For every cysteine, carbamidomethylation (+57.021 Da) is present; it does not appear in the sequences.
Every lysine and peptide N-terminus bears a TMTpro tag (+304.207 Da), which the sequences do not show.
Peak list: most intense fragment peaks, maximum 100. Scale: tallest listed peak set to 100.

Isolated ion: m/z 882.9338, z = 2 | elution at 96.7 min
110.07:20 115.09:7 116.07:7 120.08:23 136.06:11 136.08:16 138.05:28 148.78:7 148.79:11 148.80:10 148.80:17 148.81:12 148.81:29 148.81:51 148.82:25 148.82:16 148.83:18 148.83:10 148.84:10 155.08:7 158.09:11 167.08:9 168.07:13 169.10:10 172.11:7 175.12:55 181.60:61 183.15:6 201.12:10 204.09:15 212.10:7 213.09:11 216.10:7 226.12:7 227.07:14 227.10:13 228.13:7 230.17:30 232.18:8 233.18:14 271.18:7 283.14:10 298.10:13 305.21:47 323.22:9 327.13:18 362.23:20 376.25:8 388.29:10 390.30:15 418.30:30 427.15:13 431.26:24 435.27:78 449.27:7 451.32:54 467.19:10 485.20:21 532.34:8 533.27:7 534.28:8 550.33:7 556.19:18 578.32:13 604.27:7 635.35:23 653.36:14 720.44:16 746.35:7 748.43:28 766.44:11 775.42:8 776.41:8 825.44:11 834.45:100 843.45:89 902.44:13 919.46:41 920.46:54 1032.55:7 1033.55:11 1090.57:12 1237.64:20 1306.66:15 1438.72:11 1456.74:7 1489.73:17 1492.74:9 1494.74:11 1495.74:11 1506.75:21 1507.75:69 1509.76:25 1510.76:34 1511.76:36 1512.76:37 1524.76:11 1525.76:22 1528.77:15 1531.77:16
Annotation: 120.08 imm F, 158.09 y1-NH3, 175.12 y1, 271.18 y2-NH3, 305.21 whole tag, 362.23 b1, 431.26 b2-H3PO4, 435.27 y3, 533.27 y4-NH3, 578.32 b3-H3PO4, 635.35 b4-H3PO4, 748.43 b5-H3PO4, 902.44 y8-NH3, 919.46 y8, 1032.55 y9
Likeliest peptide: GS[+79.9663]FGLPGQSDFLR (near certain)
Explained intensity: 20%; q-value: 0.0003; Protein: Membrane-associated phosphatidylinositol transfer protein 2 (Pitpnm2, Q6ZPQ6); Residues: 1262-1274; Neutral mass: 1763.853 Da

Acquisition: The specimen is from Mus musculus. The proteins were cleaved with trypsin. Spectra were acquired by HCD fragmentation.